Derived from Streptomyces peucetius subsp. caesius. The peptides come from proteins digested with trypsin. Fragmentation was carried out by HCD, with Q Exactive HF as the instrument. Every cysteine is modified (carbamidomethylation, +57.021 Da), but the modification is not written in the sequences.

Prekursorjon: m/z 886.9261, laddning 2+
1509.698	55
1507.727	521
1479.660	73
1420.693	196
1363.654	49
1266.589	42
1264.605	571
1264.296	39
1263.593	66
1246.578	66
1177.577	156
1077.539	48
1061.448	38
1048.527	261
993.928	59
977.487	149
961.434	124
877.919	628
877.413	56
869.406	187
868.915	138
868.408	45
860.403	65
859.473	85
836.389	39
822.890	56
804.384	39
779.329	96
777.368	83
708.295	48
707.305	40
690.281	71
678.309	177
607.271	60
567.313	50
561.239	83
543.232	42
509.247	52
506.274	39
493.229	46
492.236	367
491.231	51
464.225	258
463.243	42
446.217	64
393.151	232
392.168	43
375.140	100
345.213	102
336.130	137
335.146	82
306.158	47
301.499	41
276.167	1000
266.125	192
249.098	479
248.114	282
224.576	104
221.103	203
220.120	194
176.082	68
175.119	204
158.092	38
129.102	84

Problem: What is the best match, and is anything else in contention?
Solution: {"QHSGVSEAVTVADTDTR": "99%"}

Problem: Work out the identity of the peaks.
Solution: {"y1-NH3": 158.09, "y1": 175.12, "b2-H2O": 248.11, "b2-NH3": 249.10, "b2": 266.13, "y2": 276.17, "b3-H2O": 335.15, "b3-NH3": 336.13, "b4-H2O": 392.17, "b4-NH3": 393.15, "b5-H2O": 491.23, "y4": 492.24, "b5": 509.25, "y5": 607.27, "y6": 678.31, "b7-H2O": 707.31, "b7-NH3": 708.30, "y7": 777.37, "b8-NH3": 779.33, "y16++": 822.89, "y8-H2O": 860.40, "b9-H2O": 877.41, "parent-H2O++": 877.92, "y9": 977.49, "y10": 1048.53, "b11-H2O": 1077.54, "y11": 1177.58, "y12-H2O": 1246.58, "b13-H2O": 1263.59, "y12": 1264.61, "y13": 1363.65, "y14": 1420.69, "b15-H2O": 1479.66, "y15": 1507.73}

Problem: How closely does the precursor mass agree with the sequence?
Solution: The theoretical m/z is 886.9241, which gives an error of +2.2 ppm.

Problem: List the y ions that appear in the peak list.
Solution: y1, y2, y4, y5, y6, y7, y9, y10, y11, y12, y13, y14, y15 and y16.

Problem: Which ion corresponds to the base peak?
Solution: m/z 276.167 is identified as y2, representing the last 2 residues (TR), charge 1+.